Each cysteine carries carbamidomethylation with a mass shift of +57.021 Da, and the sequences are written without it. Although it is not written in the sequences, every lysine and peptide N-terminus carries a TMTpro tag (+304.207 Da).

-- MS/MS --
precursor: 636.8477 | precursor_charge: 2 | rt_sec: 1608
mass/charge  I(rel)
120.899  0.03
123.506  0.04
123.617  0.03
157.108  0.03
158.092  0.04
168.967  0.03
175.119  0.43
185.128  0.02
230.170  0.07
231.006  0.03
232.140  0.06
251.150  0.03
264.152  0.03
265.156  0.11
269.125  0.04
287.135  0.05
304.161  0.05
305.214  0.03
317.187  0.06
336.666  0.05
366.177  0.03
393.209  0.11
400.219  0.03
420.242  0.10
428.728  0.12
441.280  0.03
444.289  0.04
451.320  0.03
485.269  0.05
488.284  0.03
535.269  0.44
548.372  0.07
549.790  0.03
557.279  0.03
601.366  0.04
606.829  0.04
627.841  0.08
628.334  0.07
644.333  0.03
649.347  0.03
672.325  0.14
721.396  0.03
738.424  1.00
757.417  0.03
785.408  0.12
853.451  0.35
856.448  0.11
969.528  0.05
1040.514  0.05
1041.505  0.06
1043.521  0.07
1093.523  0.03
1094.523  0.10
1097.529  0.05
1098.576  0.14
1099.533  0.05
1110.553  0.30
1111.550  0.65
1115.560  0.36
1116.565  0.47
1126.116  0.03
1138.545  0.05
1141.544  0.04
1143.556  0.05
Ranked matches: {"DN[Deamidated]HLAIER": 0.99}
Molecular formula: C48[13C]7H90N14[15N]2O18; Matched intensity: 55%; Species: Mus musculus
Identified fragments:
m/z 175.119: y1
m/z 304.161: y2
m/z 488.284: y4
m/z 601.366: y5
m/z 738.424: y6
m/z 853.451: y7
m/z 420.242: b1
m/z 535.269: b2
m/z 672.325: b3
m/z 785.408: b4
m/z 393.209: b4²⁺
m/z 856.448: b5
m/z 428.728: b5²⁺
m/z 969.528: b6
m/z 485.269: b6²⁺
m/z 1098.576: b7
m/z 549.790: b7²⁺
m/z 157.108: y1-H2O
m/z 158.092: y1-NH3
m/z 287.135: y2-NH3
m/z 400.219: y3-NH3
m/z 721.396: y6-NH3
m/z 644.333: a3
m/z 757.417: a4
m/z 627.841: p-H2O²⁺
m/z 628.334: p-NH3²⁺
m/z 185.128: internal LA
m/z 251.150: internal HL
m/z 366.177: internal N[Deamidated]HL
m/z 305.214: tag ion

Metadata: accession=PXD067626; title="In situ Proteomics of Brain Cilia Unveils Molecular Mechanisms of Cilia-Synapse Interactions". Sample: Mus musculus. Peptides were generated by digestion with trypsin. The fragments were produced by HCD.